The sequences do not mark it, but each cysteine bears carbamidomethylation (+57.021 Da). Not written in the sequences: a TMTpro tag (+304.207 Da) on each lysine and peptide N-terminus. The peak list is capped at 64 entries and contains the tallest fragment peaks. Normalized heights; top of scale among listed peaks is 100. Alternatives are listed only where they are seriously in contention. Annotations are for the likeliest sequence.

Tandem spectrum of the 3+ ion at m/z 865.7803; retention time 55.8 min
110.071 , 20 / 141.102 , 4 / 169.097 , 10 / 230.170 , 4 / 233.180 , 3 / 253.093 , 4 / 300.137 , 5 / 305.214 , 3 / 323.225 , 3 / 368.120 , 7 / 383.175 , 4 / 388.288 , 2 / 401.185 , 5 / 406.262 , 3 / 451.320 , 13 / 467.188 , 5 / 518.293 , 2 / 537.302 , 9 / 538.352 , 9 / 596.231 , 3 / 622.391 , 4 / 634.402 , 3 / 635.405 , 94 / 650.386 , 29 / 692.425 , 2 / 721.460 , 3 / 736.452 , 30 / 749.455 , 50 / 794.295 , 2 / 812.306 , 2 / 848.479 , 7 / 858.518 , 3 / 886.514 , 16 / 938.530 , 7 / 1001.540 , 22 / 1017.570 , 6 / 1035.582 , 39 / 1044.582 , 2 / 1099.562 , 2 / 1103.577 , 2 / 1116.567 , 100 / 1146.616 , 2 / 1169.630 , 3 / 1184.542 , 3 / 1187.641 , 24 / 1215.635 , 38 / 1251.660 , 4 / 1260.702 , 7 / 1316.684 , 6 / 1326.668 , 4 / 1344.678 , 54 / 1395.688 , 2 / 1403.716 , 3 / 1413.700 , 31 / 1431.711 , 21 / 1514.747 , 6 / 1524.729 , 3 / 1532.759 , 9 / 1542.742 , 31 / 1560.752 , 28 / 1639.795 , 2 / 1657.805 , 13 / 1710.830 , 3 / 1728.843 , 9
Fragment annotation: 451.320 (y(1)); 538.352 (y(2)); 635.405 (y(3)); 736.452 (y(4)); 938.530 (y(6)); 1035.582 (y(7)); 518.293 (y(7)^2); 1251.660 (y(9)); 406.262 (b(1)); 537.302 (b(2)); 650.386 (b(3)); 749.455 (b(4)); 886.514 (b(5)); 1001.540 (b(6)); 1116.567 (b(7)); 1215.635 (b(8)); 1344.678 (b(9)); 1431.711 (b(10)); 1560.752 (b(11)); 1657.805 (b(12)); 1728.843 (b(13)); 1017.570 (y(7)-H2O); 1146.616 (y(8)-H2O); 1326.668 (b(9)-H2O); 1413.700 (b(10)-H2O); 1542.742 (b(11)-H2O); 1639.795 (b(12)-H2O); 1710.830 (b(13)-H2O); 622.391 (a(3)); 721.460 (a(4)); 858.518 (a(5)); 1187.641 (a(8)); 1316.684 (a(9)); 1403.716 (a(10)); 1532.759 (a(11)); 141.102 (internal-PA-CO); 169.097 (internal-PA); 253.093 (internal-HD); 300.137 (internal-PAM); 368.120 (internal-HDD); 401.185 (internal-PAMT); 467.188 (internal-VHDD); 110.071 (Imm-H); 305.214 (cleaved tag)
Top candidate: TMIVHDDVESEPAMTPSK
Conf.: 0.99
PTMs: only the fixed ones
Precursor mass error: -1.0 ppm
Matched intensity: 92%
Backbone bonds with an ion: 17 of 17
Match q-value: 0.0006
Species: Rattus norvegicus
Precursor neutral mass: 2594.319 Da
Residues whose order the peaks leave open: none

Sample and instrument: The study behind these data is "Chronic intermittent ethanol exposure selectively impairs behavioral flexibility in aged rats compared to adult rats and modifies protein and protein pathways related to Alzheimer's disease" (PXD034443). Species sampled: Rattus norvegicus. Sample conditions: material: hippocampus; time: aged (70 weeks old at start); tmt mix: ethanol gavage and water gavage rats; fraction: 19. Protease: trypsin. The instrument used was Q Exactive HF.